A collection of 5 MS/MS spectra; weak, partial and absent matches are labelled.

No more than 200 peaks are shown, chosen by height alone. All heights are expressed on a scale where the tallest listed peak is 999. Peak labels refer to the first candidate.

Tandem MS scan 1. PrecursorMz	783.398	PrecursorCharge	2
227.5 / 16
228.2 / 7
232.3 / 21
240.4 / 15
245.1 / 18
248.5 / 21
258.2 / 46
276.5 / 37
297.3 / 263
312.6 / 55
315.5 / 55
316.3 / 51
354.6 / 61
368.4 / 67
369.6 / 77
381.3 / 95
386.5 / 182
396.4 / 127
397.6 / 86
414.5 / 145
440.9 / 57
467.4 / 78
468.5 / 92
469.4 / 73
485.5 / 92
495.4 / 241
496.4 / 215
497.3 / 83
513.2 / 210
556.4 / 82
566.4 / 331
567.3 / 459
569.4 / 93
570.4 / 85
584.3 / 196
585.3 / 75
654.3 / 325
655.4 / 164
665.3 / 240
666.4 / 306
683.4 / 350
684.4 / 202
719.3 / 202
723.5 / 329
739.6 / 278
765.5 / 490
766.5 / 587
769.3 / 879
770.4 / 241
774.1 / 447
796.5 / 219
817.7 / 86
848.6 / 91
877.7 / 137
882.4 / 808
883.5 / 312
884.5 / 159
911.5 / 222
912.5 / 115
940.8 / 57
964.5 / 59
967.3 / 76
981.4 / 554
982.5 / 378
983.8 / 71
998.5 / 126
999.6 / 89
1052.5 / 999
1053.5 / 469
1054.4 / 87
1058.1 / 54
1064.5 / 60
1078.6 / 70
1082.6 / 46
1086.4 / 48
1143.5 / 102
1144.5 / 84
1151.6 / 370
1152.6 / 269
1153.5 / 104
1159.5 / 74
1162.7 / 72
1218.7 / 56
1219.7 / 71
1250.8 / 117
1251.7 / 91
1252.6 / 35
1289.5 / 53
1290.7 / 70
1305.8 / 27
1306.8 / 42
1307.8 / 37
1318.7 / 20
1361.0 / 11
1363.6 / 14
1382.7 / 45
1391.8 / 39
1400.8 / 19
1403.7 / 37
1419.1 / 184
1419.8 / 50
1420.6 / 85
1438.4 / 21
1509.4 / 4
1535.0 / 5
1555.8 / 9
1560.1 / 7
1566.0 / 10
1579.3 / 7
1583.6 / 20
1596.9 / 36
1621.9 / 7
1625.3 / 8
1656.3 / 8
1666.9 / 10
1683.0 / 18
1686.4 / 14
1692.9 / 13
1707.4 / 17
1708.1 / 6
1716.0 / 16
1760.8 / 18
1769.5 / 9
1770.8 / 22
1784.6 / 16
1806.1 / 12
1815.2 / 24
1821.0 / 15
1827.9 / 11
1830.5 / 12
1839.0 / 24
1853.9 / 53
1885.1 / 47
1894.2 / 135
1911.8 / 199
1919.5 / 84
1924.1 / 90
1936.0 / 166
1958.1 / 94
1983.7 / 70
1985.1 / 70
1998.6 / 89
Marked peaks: y2-NH3 = 258.2 | b5-H2O = 495.4 | b5 = 513.2 | a6 = 556.4 | b6-H2O = 566.4 | y4 = 567.3 | b6 = 584.3 | b6 isotope = 585.3 | y5 = 654.3 | y5 isotope = 655.4 | b7-H2O = 665.3 | b7 = 683.4 | b7 isotope = 684.4 | y6 = 769.3 | y6 isotope = 770.4 | parent-H2O^2 = 774.1 | b8 = 796.5 | y7 = 882.4 | y7 isotope = 883.5 | b9 = 911.5 | b9 isotope = 912.5 | y8-NH3 = 964.5 | y8 = 981.4 | y8 isotope = 982.5 | b10 = 998.5 | b10 isotope = 999.6 | y9 = 1052.5 | y9 isotope = 1053.5 | y10 = 1151.6 | y10 isotope = 1152.6 | y11 = 1250.8 | y11 isotope = 1251.7 | b12 = 1290.7
Best hit: EGQVVAVLDSYEQK isolated at M+1
Chance of being right: 99%

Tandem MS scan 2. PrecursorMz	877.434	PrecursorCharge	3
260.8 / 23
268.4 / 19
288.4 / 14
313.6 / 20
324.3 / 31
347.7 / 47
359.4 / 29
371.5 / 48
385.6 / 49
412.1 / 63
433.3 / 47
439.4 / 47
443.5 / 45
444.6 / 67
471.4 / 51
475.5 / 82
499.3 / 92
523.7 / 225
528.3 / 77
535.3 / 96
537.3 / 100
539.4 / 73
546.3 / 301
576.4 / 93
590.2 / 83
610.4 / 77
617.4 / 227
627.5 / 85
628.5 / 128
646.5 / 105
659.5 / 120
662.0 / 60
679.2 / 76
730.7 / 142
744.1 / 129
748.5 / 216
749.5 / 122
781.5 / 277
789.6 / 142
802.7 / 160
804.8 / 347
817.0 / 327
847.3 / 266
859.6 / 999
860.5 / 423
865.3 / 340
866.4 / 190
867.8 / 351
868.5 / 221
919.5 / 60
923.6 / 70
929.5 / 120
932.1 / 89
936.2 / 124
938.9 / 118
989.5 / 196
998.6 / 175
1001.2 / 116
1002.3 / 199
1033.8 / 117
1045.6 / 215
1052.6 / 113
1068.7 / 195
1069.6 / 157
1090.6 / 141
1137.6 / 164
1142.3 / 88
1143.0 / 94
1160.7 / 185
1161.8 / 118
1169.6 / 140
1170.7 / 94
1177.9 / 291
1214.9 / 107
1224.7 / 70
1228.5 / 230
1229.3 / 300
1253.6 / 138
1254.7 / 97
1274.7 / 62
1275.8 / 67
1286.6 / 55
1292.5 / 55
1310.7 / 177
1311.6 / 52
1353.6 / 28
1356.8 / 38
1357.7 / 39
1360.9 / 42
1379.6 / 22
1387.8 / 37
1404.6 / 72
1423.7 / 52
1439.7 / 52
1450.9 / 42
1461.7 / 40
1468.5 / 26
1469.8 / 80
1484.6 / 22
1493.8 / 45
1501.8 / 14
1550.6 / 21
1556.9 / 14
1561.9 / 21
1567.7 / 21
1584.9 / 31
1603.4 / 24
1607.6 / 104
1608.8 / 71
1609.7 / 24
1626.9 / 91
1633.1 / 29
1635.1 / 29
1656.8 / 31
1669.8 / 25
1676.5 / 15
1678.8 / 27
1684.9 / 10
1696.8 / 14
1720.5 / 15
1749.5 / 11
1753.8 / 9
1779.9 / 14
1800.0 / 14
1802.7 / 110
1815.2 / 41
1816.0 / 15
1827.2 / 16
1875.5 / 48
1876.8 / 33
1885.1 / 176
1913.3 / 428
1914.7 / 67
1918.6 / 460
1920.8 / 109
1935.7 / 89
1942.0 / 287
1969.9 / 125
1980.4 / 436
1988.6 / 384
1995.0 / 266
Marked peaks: b4 = 471.4 | y4 = 475.5 | y10^2 = 523.7 | y5 = 546.3 | b6-NH3 = 610.4 | y6 = 659.5 | y13^2 = 730.7 | y14^2 = 781.5 | y15^2 = 817.0 | y8 = 847.3 | y18^2 = 1002.3 | b19-H2O^2 = 1033.8 | y10 = 1045.6 | b10 = 1068.7 | b10 isotope = 1069.6 | y21^2 = 1137.6 | b21^2 = 1142.3 | y11 = 1160.7 | y11 isotope = 1161.8 | b11 = 1169.6 | b11 isotope = 1170.7 | b22^2 = 1177.9 | b23^2 = 1228.5 | y12 = 1274.7 | b13 = 1469.8 | y14 = 1561.9 | b14-NH3 = 1567.7 | b14 = 1584.9
Best hit: QQVDGVEQLATWNDPTSTLAQATR isolated at M+1
Chance of being right: 90%

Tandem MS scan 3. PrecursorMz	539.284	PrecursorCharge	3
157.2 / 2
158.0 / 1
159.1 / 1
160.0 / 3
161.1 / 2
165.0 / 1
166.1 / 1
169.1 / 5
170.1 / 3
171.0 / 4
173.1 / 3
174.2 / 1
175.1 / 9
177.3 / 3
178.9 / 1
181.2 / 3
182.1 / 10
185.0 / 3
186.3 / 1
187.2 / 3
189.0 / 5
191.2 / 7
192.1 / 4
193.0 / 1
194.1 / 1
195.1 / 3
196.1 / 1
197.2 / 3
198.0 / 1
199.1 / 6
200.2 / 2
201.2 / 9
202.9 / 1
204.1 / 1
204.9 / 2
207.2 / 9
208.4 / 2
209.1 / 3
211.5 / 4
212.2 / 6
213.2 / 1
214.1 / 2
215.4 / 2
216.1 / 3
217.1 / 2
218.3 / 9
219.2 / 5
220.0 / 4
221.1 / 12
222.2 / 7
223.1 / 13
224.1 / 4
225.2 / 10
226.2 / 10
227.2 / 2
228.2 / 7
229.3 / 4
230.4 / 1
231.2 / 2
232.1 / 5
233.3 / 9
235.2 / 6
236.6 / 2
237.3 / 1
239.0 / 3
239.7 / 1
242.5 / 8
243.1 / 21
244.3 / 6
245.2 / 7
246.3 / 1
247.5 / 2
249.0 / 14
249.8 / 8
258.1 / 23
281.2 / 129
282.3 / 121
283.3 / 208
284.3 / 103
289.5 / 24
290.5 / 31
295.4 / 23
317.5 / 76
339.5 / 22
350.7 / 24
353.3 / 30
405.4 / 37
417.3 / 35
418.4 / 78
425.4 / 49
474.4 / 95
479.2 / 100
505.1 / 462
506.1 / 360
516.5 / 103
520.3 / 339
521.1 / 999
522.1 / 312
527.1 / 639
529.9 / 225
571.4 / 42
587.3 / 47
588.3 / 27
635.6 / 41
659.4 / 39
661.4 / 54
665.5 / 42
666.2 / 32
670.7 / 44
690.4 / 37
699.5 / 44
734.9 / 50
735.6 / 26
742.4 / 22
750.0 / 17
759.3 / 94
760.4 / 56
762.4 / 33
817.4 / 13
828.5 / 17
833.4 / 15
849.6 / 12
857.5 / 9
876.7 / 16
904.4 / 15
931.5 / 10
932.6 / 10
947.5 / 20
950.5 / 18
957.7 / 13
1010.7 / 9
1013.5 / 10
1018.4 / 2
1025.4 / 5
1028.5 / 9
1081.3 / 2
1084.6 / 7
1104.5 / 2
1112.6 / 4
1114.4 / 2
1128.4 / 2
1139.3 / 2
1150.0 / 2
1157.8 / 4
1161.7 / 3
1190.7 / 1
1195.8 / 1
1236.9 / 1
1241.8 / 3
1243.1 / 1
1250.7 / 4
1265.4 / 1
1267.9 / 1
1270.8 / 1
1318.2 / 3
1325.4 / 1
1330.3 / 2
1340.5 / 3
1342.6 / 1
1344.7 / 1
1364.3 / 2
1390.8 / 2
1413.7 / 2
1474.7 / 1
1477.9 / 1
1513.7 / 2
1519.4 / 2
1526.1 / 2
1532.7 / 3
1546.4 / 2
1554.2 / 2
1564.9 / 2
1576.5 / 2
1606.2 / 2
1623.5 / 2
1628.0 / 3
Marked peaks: y2-NH3 = 258.1 | b8-H2O^2 = 418.4 | y10-H2O^2 = 516.5 | b12^2 = 635.6 | y6 = 661.4 | b6 = 665.5 | b13^2 = 670.7 | y7 = 762.4
Best hit: FAAYLVTSTDSLAQK isolated at M+1
Chance of being right: 50%

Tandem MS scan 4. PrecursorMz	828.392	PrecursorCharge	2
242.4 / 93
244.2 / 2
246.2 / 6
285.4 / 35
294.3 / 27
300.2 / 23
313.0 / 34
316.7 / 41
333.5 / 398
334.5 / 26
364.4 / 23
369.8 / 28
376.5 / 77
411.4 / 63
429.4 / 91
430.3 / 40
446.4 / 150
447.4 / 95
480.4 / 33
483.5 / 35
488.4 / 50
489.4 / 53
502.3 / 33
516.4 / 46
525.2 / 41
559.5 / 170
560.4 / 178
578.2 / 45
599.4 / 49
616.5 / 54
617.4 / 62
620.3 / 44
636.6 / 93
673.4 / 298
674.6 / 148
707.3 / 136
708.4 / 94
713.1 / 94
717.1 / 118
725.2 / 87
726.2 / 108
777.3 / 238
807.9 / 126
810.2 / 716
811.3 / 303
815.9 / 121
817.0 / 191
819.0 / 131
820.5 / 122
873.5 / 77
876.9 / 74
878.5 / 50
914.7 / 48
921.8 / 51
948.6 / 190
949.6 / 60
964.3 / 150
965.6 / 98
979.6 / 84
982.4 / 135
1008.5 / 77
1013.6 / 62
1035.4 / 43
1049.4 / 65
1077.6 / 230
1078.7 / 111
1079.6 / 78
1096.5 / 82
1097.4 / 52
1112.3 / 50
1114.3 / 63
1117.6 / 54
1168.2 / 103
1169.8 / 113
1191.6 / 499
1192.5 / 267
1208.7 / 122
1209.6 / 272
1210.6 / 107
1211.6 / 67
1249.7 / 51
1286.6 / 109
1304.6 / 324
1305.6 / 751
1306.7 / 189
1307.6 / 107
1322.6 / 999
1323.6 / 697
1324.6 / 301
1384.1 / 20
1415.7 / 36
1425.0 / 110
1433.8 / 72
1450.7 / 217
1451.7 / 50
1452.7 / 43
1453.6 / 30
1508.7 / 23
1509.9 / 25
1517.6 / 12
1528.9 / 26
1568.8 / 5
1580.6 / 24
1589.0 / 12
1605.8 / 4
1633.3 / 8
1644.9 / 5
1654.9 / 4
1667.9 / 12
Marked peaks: y3 = 446.4 | y4 = 559.5 | b5 = 578.2 | y5 = 673.4 | y5 isotope = 674.6 | b6 = 707.3 | y11^2 = 713.1 | parent-H2O^2 = 819.0 | y6 = 820.5 | y7 = 948.6 | y7 isotope = 949.6 | b8 = 982.4 | y8 = 1077.6 | y8 isotope = 1078.7 | b9 = 1096.5 | b9 isotope = 1097.4 | y9-NH3 or b10-H2O = 1191.6 | y9 = 1208.7 | b10 = 1209.6 | b10 isotope = 1210.6 | b11-H2O = 1304.6 | b11-NH3 = 1305.6 | b11-NH3 isotope = 1306.7 | b11 = 1322.6 | b12-NH3 = 1433.8 | b12 = 1450.7 | b12 isotope = 1451.7 | y12-NH3 = 1508.7
Best hit: ETTDMEQFNLLKW isolated at M+1
Chance of being right: 99%

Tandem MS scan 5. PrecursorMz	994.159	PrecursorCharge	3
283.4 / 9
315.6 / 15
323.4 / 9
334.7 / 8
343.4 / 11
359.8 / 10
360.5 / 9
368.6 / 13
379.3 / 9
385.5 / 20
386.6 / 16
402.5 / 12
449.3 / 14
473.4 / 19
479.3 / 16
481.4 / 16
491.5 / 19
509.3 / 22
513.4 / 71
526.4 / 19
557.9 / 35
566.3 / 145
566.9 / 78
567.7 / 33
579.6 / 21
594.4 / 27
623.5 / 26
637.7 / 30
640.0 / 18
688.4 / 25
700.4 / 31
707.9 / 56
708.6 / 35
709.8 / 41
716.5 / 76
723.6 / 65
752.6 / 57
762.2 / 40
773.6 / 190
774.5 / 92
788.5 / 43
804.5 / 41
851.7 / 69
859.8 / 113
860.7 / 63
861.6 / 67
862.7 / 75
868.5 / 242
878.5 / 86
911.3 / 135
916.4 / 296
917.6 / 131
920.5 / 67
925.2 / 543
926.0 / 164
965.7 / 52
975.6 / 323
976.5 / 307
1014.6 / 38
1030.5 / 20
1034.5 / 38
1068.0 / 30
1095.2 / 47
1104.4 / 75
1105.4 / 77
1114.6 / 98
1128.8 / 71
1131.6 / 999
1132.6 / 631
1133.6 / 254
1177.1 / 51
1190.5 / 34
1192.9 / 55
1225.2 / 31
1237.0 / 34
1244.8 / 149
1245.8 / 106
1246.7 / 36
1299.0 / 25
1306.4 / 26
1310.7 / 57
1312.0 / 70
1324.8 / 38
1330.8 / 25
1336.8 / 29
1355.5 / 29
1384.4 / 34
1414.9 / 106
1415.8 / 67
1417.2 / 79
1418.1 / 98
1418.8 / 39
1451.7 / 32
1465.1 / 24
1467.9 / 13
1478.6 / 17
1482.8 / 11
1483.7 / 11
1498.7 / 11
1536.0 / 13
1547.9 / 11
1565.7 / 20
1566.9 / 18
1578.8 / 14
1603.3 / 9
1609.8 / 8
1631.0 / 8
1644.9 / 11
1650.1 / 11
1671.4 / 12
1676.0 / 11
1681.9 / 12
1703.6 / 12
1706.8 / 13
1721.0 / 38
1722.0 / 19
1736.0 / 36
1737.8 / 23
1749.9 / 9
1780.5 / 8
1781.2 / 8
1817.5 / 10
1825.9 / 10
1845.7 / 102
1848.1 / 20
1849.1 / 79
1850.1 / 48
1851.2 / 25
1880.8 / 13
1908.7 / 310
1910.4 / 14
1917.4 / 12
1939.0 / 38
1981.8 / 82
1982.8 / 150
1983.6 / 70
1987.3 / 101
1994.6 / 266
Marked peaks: y11^2 = 566.3 | y7 = 716.5 | y8 = 773.6 | y8 isotope = 774.5 | b16-H2O^2 = 859.8 | b16^2 = 868.5 | y9 = 920.5 | b17^2 = 925.2 | b10 = 1014.6 | y10 = 1034.5 | b20^2 = 1104.4 | y11-NH3 = 1114.6 | y11 = 1131.6 | y12 = 1244.8 | y12 isotope = 1245.8 | b25^2 = 1310.7 | y14 = 1414.9 | y14 isotope = 1415.8 | b27^2 = 1417.2 | b14 = 1565.7 | b14 isotope = 1566.9 | b16 = 1736.0 | b17 = 1849.1 | b17 isotope = 1850.1
Best hit: GNDQEAKDGVLQFYGLLPNFGPGAMNVK isolated at M+1
Chance of being right: 90%

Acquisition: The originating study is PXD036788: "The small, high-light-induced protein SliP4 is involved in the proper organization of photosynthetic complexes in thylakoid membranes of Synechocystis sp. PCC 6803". The sample is from Synechocystis sp. PCC 6803. Anti-FLAG pull-down of SliP4:3xFLAG from solubilised membranes, clear-native/SDS-PAGE, Coomassie-stained bands/spots excised, in-gel trypsin digestion; LTQ Orbitrap Velos with CID ion-trap MS/MS. The sample was digested using trypsin. Spectrometer: LTQ Orbitrap Velos. MS2 resolution: low (0.5 m/z tolerance).